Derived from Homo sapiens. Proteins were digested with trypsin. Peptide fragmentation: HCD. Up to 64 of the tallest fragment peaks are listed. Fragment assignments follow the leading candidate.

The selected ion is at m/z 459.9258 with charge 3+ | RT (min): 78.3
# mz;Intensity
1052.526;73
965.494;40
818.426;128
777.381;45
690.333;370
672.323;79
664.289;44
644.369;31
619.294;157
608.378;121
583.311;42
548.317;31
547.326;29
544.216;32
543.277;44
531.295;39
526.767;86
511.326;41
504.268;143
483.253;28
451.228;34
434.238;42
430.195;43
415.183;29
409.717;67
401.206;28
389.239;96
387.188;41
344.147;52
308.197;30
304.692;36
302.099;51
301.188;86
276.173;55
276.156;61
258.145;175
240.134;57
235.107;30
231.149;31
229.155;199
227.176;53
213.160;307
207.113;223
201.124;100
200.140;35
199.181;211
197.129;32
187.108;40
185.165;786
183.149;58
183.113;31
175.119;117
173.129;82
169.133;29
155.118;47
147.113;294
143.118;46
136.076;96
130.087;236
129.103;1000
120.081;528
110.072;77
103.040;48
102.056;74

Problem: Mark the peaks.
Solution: 102.06: immonium E, 120.08: immonium F, 129.10: y1-H2O, 130.09: y1-NH3, 147.11: y1, 173.13: int IS-CO, 183.11: int IS-H2O, 185.17: a2, 199.18: int LI-CO, 200.14: int KA, 201.12: int IS, 207.11: int SF-CO, 213.16: b2, 227.18: int LI, 235.11: int SF, 258.15: y2-H2O, 276.16: y2, 276.17: int FK, 302.10: int AN(+0.98)D, 344.15: int N(+0.98)DI, 389.24: y3, 401.21: y7-NH3 2+, 409.72: y7 2+, 415.18: int AN(+0.98)DI, 430.20: int KAN(+0.98)D, 434.24: int SFKA, 483.25: y8 2+, 504.27: y4, 526.77: y9 2+, 583.31: y10 2+, 619.29: y5, 672.32: y6-H2O, 690.33: y6, 818.43: y7, 965.49: y8, 1052.53: y9

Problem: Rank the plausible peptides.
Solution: VLISFKAN(+0.98)DIEK (0.99)